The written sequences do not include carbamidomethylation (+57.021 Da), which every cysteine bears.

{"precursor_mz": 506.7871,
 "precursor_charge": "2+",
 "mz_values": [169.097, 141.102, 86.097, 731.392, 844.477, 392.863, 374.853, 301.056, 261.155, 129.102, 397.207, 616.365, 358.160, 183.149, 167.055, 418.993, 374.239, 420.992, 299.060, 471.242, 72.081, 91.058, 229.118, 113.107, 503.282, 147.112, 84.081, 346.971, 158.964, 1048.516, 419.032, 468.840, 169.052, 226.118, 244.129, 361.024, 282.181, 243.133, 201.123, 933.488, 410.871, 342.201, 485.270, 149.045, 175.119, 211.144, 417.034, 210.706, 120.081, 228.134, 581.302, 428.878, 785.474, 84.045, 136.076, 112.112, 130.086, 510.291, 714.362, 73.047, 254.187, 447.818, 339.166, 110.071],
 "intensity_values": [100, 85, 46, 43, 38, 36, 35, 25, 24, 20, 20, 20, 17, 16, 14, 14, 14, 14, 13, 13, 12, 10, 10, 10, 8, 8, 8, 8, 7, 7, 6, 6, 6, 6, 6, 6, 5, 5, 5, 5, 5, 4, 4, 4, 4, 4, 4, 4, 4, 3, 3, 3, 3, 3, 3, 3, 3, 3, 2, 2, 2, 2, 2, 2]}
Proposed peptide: [Delta:H(2)C(2)]-AAIDLELNK
Conf.: 85%
Mods: an acetaldehyde adduct on the N-terminus; Matched intensity: 63%; Source protein: TatA subunit of twin-arginine targeting system (tatA2, A0A060HRH2); Taxon: Nitrososphaera viennensis
Peak annotations: 84.045: imm(E-H2O); 84.081: imm(K-NH3); 86.097: imm(L/I); 129.102: y1-H2O; 130.086: y1-NH3; 141.102: a2; 147.112: y1; 169.097: b2; 201.123: internal ID-CO; 228.134: internal LN; 229.118: internal ID; 243.133: internal LE; 244.129: y2-NH3; 254.187: a3; 261.155: y2; 282.181: b3; 342.201: internal IDL; 358.160: internal DLE; 374.239: y3; 397.207: b4; 471.242: internal IDLE; 485.270: y4-H2O; 503.282: y4; 510.291: b5; 616.365: y5; 714.362: y6-NH3; 731.392: y6; 844.477: y7

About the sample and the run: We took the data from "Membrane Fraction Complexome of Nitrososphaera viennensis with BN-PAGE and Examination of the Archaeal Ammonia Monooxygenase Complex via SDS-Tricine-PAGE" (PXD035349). The analysed material came from Nitrososphaera viennensis EN76. Recorded for this sample: strain: EN76; material: membrane fraction; medium: freshwater medium with ammonium chloride and pyruvate; setting: continuous bioreactor culture; extract: n-dodecyl-beta-D-maltoside solubilised membrane proteins, gel bands. The proteins underwent trypsin digestion. Instrument of acquisition: Q Exactive HF. Where isotope peaks gave a fragment's charge, it was converted to its singly charged m/z.